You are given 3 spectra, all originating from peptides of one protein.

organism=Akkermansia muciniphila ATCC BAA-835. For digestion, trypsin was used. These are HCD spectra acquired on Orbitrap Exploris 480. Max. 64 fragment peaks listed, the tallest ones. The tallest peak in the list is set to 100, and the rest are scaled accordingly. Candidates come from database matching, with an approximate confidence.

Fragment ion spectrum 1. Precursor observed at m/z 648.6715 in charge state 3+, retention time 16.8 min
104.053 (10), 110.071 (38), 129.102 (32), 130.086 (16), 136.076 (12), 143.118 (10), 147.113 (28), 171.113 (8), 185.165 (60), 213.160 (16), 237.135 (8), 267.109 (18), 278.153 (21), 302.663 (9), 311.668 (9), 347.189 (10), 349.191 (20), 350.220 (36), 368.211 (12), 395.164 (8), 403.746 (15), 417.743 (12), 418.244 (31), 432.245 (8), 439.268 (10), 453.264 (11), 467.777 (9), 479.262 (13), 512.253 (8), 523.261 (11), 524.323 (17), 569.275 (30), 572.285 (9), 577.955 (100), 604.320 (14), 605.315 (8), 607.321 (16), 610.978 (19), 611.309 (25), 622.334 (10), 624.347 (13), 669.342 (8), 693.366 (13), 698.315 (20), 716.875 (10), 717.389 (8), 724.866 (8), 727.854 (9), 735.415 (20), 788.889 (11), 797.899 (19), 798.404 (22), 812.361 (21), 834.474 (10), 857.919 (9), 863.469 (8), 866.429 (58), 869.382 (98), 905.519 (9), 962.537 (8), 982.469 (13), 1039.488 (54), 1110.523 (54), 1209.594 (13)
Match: IVHEQKVAGLGNEGYAMK (99%)
Fragment ions: 147.113 = y1 +K | 278.153 = y2 +M | 349.191 = y3 +A | 512.253 = y4 +Y | 569.275 = y5 +G | 698.315 = y6 +E | 812.361 = y7 +N | 869.382 = y8 +G | 982.469 = y9 +L | 1039.488 = y10 +G | 1110.523 = y11 +A | 1209.594 = y12 +V | 669.342 = y13(2+) +K | 797.899 = y15(2+) +EQ | 866.429 = y16(2+) +H | 577.955 = y16(3+) | 610.978 = y17(3+) +V | 213.160 = b2 +IV | 350.220 = b3 +H | 479.262 = b4 +E | 607.321 = b5 +Q | 735.415 = b6 +K | 368.211 = b6(2+) | 417.743 = b7(2+) +V | 905.519 = b8 +A | 453.264 = b8(2+) | 962.537 = b9 +G | 716.875 = b14(2+) | 129.102 = y1-H2O | 130.086 = y1-NH3 | 724.866 = y14-NH3(2+) | 788.889 = y15-H2O(2+) | 857.919 = y16-NH3(2+) | 185.165 = a2 | 143.118 = internal VA-CO | 171.113 = internal VA | 237.135 = internal VH | 267.109 = internal HE | 523.261 = internal HEQK | 104.053 = imm(M) | 110.071 = imm(H) | 136.076 = imm(Y) | 611.309 = y17(3+) 13C | 798.404 = y15(2+) 13C

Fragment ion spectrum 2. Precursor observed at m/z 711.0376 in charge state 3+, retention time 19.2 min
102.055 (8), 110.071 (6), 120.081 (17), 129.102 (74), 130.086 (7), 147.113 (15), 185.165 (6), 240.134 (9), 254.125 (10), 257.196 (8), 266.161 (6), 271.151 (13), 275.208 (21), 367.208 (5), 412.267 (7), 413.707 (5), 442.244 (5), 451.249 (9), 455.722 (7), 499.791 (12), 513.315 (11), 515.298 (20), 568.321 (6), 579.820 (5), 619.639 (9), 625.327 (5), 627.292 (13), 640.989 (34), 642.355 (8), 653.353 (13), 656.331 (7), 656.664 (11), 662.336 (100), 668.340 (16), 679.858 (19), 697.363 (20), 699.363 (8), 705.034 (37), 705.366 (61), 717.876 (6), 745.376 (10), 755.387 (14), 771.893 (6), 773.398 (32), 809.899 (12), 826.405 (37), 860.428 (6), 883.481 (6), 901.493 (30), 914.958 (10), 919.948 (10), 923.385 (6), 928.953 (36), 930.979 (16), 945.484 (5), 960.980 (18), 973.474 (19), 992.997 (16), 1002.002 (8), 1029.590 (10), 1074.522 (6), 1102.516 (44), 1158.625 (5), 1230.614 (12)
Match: NRPSLEEFEKKMETHKK (99%)
Fragment ions: 147.113 = y1 +K | 275.208 = y2 +K | 412.267 = y3 +H | 513.315 = y4 +T | 642.355 = y5 +E | 773.398 = y6 +M | 901.493 = y7 +K | 451.249 = y7(2+) | 1029.590 = y8 +K | 515.298 = y8(2+) | 1158.625 = y9 +E | 579.820 = y9(2+) | 653.353 = y10(2+) +F | 717.876 = y11(2+) +E | 930.979 = y15(2+) | 271.151 = b2 +NR | 568.321 = b5 +PSL | 697.363 = b6 +E | 826.405 = b7 +E | 413.707 = b7(2+) | 973.474 = b8 +F | 1102.516 = b9 +E | 1230.614 = b10 +K | 679.858 = b11(2+) +K | 745.376 = b12(2+) +M | 809.899 = b13(2+) +E | 860.428 = b14(2+) +T | 928.953 = b15(2+) +H | 992.997 = b16(2+) +K | 129.102 = y1-H2O | 130.086 = y1-NH3 | 257.196 = y2-H2O | 625.327 = y5-NH3 | 755.387 = y6-H2O | 883.481 = y7-H2O | 442.244 = y7-H2O(2+) | 254.125 = b2-NH3 | 919.948 = b15-H2O(2+) | 945.484 = a8 | 1074.522 = a9 | 705.034 = p-H2O(3+) | 705.366 = p-NH3(3+) | 266.161 = internal HK | 367.208 = internal THK | 102.055 = imm(E) | 110.071 = imm(H) | 120.081 = imm(F)

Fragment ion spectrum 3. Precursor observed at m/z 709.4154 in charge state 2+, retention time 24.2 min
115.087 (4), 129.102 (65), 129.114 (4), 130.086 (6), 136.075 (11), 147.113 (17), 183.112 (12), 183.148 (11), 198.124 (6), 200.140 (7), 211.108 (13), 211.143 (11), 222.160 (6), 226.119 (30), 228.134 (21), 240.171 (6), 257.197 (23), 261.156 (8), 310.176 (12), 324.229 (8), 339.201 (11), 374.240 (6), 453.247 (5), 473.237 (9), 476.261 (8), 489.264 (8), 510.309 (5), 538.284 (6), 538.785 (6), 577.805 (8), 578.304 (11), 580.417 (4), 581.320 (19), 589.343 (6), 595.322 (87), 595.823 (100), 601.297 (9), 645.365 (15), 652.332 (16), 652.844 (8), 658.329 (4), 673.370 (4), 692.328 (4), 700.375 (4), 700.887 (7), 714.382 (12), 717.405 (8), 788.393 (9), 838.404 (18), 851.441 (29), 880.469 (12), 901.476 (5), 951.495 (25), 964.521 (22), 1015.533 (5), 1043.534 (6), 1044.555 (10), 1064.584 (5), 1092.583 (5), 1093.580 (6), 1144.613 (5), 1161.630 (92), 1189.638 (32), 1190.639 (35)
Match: KKPILWYDINK (99%)
Fragment ions: 147.113 = y1 +K | 261.156 = y2 +N | 374.240 = y3 +I | 489.264 = y4 +D | 652.332 = y5 +Y | 838.404 = y6 +W | 951.495 = y7 +L | 1064.584 = y8 +I | 1161.630 = y9 +P | 581.320 = y9(2+) | 645.365 = y10(2+) +K | 257.197 = b2 +KK | 580.417 = b5 +PIL | 129.102 = y1-H2O | 130.086 = y1-NH3 | 1144.613 = y9-NH3 | 240.171 = b2-NH3 | 324.229 = internal PIL | 510.309 = internal PILW | 673.370 = internal PILWY | 788.393 = internal PILWYD | 136.075 = imm(Y)
Looks chimeric with: LNPQIHLQYYK, 2+, precursor 708.89. Ions: 228.134 = b2 | 310.176 = y2 | 453.247 = b4 | 473.237 = y3 | 601.297 = y4 | 714.382 = y5 | 851.441 = y6 | 964.521 = y7 | 1092.583 = y8 | 1189.638 = y9

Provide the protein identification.
beta-N-acetylhexosaminidase (Amuc_1032, B2UQX3).

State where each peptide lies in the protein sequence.
IVHEQKVAGLGNEGYAMK (43-60), KKPILWYDINK (324-334), NRPSLEEFEKKMETHKK (457-473).

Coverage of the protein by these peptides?
46 of 518 residues, which is 9%.